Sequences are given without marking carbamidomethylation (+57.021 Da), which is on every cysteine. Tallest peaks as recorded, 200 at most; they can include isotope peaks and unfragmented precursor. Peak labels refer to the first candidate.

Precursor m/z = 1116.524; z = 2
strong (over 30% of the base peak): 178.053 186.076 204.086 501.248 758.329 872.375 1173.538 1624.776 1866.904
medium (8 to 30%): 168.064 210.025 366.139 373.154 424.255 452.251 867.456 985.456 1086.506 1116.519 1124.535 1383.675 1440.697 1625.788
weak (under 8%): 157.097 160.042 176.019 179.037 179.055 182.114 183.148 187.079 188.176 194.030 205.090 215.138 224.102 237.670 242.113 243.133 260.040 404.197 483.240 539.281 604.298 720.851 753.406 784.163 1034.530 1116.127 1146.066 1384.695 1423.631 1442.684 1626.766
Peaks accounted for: [(168.06, "HexNAc-2H2O"), (186.08, "HexNAc-H2O"), (187.08, "HexNAc-H2O M+1"), (204.09, "HexNAc"), (205.09, "HexNAc M+1"), (215.14, "a2"), (224.10, "internal-PSG-H2O"), (242.11, "internal-PSG"), (243.13, "b2"), (366.14, "HexHexNAc"), (404.20, "y3"), (452.25, "internal-PSGPI"), (483.24, "y4-H2O"), (501.25, "y4"), (539.28, "internal-PSGPIS"), (720.85, "y13(2+)"), (758.33, "y6"), (872.38, "y7"), (985.46, "y8"), (1086.51, "y9"), (1116.52, "precursor(2+)"), (1173.54, "y10"), (1383.68, "y12"), (1440.70, "y13"), (1624.78, "y15"), (1625.79, "y15 M+1"), (1866.90, "Y0")]
Best match: LEPSGPISTINPCPPCK + O-linked sugar of composition HexNAc1Hex1 (+365.132 Da) (site open)
Probability correct: 90%

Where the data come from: The sample was sourced from Mus musculus. The sample: strain: C57BL/6J; material: testis; time: 8 weeks of age; extract: calmodulin immunoprecipitation eluate. The enzyme used for digestion was trypsin. Measured on Q Exactive HF. Where isotope peaks gave a fragment's charge, it was converted to its singly charged m/z.